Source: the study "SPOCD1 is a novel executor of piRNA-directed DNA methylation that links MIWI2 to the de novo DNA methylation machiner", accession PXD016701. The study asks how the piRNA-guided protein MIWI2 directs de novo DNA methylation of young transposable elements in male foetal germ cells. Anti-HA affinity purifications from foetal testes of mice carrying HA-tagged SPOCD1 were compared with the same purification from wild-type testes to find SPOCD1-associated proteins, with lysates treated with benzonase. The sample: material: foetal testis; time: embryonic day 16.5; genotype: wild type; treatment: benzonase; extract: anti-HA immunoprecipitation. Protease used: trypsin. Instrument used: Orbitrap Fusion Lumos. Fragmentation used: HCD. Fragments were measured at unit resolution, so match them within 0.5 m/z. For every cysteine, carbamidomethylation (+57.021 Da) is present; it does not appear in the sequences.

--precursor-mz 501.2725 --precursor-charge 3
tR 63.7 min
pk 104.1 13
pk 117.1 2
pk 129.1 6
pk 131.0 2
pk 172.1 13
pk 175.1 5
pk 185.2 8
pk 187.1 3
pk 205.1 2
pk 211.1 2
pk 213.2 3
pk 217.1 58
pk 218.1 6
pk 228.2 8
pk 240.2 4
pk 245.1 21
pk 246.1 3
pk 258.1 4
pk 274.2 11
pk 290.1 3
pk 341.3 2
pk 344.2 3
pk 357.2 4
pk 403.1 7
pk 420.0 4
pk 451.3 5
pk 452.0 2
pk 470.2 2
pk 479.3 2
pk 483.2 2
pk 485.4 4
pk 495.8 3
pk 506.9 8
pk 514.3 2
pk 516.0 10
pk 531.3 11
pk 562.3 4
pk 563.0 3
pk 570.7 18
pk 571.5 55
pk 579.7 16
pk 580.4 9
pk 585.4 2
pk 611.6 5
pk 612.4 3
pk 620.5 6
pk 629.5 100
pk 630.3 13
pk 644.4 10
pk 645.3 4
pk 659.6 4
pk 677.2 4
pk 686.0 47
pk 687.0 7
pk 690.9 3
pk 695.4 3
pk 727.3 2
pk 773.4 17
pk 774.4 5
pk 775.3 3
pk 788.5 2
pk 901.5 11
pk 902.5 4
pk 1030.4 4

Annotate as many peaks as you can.
y1+ (175.1); y2+ (274.2); y3+ (403.1); y4+ (531.3); y5+ (644.4); y6+ (773.4); y7+ (901.5); y7++ (451.3); y8+ (1030.4); y8++ (516.0); y9++ (579.7); y10++ (629.5); y11++ (686.0); b2+ (245.1); b3+ (344.2); y9-H2O++ (570.7); a2+ (217.1); immonium M (104.1); y5+ iso1 (645.3); y6+ iso1 (774.4); y7+ iso1 (902.5)

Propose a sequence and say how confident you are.
MLVQEKELQEVR
P(correct): 99%

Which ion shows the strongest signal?
m/z 629.5 is labelled y10++, which refers to the last 10 residues (VQEKELQEVR), charge 2+.

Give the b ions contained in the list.
b2 and b3.

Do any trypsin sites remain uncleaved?
Yes; the enzyme missed 1, after K6.